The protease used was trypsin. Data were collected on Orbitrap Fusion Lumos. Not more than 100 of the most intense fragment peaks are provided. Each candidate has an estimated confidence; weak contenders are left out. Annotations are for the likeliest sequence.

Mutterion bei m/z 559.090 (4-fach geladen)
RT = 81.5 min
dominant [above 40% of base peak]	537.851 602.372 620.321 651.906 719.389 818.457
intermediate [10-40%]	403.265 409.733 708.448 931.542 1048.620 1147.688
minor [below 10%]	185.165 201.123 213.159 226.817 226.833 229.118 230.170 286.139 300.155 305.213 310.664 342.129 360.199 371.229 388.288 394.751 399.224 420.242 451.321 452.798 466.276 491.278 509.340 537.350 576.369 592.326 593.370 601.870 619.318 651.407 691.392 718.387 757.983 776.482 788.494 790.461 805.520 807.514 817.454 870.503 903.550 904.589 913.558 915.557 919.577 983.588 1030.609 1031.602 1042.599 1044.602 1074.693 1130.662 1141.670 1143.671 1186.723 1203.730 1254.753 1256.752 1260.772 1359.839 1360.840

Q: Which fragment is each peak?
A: 451.321 is y_1 +K[+304.2071], 805.520 is y_4 +PTR, 403.265 is y_4 2+, 904.589 is y_5 +V, 452.798 is y_5 2+, 509.340 is y_6 2+ +L, 1074.693 is y_7 +G, 537.851 is y_7 2+, 1203.730 is y_8 +E, 602.372 is y_8 2+, 651.906 is y_9 2+ +V, 708.448 is y_10 2+ +L, 757.983 is y_11 2+ +V, 807.514 is y_12 2+ +V, 420.242 is b_1 +[+304.2071]-D, 491.278 is b_2 +A, 620.321 is b_3 +E, 719.389 is b_4 +V, 818.457 is b_5 +V, 931.542 is b_6 +L, 1030.609 is b_7 +V, 788.494 is y_4-NH3, 394.751 is y_4-NH3 2+, 593.370 is y_8-H2O 2+, 592.326 is a_3, 691.392 is a_4, 790.461 is a_5, 903.550 is a_6, 185.165 is internal VL-CO, 201.123 is internal EV-CO, 213.159 is internal VL, 229.118 is internal EV, 286.139 is internal VEG, 300.155 is internal AEV, 399.224 is internal AEVV, 305.213 is cleaved tag

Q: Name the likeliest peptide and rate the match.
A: [+304.2071]-DAEVVLVEGLVPTRK[+304.2071]
Probability correct: 0.99

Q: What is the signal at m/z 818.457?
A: m/z 818.457 is due to b_5, that is, the first 5 residues (DAEVV), charge 1+.

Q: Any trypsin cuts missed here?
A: Missed cleavages: 1; C-terminal to R14.

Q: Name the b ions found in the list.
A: b1, b2, b3, b4, b5, b6 and b7.